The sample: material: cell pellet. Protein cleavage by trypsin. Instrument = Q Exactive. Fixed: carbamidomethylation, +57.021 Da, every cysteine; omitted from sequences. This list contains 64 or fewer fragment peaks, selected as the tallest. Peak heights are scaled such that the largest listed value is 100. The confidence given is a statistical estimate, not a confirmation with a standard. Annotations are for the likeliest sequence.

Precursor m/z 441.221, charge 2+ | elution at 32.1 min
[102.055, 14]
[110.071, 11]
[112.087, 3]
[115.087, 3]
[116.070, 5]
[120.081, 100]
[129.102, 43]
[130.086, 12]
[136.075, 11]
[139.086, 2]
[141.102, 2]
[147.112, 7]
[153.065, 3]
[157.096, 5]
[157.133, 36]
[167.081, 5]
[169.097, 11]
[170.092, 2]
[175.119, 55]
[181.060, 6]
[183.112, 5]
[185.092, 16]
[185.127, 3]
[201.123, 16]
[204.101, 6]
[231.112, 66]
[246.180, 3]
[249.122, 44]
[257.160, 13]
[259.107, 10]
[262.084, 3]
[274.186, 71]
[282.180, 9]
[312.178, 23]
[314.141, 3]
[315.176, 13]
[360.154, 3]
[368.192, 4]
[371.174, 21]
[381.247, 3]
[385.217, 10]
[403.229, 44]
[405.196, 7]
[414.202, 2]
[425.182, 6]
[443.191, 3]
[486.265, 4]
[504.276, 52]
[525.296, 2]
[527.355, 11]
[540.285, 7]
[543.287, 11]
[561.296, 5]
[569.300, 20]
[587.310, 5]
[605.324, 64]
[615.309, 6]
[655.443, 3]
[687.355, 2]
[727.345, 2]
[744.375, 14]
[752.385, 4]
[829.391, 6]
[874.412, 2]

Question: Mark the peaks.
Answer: y1 175.119; y2 274.186; y3 403.229; y4 504.276; y5 605.324; y6 752.385; y2-NH3 257.160; y3-H2O 385.217; y4-H2O 486.265; y5-H2O 587.310; b2-H2O 259.107; b3-H2O 360.154; a1 102.055; a2 249.122; imm(R-NH3) 112.087; imm(F) 120.081

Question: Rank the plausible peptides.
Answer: EFTTEVR, 99%

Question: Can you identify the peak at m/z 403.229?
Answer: The signal at m/z 403.229 is annotated y3: the last 3 residues (EVR), charge 1+.